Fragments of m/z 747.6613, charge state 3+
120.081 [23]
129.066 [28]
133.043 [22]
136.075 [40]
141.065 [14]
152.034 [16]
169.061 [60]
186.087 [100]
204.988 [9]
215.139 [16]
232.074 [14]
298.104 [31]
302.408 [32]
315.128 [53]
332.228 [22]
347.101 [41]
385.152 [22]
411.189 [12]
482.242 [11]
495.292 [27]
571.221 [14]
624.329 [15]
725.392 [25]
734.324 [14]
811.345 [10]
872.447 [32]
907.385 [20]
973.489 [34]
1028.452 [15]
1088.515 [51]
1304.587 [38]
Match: GQELC[+57.0215]ADYSENTFTEYK[+58.0055]K
Reliability: very low
Interpreted peaks: imm(F) 120.08 | imm(C(cam)) 133.04 | imm(Y) 136.08 | b2-NH3 169.06 | b2 186.09 | int. C[+57.0215]A 232.07 | b3-NH3 298.10 | b3 315.13 | int. C[+57.0215]AD 347.10 | b4-NH3 411.19 | b5-NH3 571.22 | y11(2+) 734.32 | y14(2+) 907.39 | y16(2+) 1028.45 | y8 1088.52 | y10 1304.59

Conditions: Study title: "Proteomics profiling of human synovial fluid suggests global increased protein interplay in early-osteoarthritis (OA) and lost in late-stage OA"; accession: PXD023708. Species: Homo sapiens. Sample conditions: material: synovial fluid; clinical group: knee osteoarthritis. Proteolysis was carried out with trypsin. Instrument: Q Exactive HF-X, HCD.